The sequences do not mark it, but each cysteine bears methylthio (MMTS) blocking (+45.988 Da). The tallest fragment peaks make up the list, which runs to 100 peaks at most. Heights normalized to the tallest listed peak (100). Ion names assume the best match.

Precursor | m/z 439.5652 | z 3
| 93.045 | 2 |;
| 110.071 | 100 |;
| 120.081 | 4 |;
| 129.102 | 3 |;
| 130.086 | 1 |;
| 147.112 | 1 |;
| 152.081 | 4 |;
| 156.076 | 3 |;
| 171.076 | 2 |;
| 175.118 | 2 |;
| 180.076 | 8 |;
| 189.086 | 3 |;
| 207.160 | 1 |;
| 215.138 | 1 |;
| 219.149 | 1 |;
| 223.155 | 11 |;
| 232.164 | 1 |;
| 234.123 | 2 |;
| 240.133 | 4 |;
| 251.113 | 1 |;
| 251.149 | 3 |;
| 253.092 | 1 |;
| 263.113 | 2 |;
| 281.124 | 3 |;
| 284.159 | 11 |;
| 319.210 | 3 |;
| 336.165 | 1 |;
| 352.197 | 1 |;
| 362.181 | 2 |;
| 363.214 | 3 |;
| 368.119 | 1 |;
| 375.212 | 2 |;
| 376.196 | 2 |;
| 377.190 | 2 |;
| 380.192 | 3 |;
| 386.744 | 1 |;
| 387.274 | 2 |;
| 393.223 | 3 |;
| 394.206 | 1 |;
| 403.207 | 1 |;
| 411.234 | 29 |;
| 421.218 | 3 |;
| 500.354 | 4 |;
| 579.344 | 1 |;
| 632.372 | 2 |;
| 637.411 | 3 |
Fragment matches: immonium H at 110.071 | immonium F at 120.081 | y1-H2O at 129.102 | b3 at 368.119 | y5 at 579.344 | y1 at 147.112 | LT internal at 215.138 | y1-NH3 at 130.086 | b2 at 253.092
Putative IDs:
- HDDEKLTAFLK | 90%
PTMs: none
Elemental formula: C59H93N15O19
Theoretical neutral mass: 1315.6772 Da
Intensity explained: 46%
Bonds covered: 4 of 10
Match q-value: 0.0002
Organism: Saccharomyces cerevisiae
Precursor neutral mass: 1315.674 Da

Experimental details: Taxonomy: Saccharomyces cerevisiae. Recorded for this sample: material: whole cell lysate, affinity pulldown eluate; medium: YPD; time: mid-exponential phase. enzyme=trypsin. What were the spectra measured on? Q Exactive.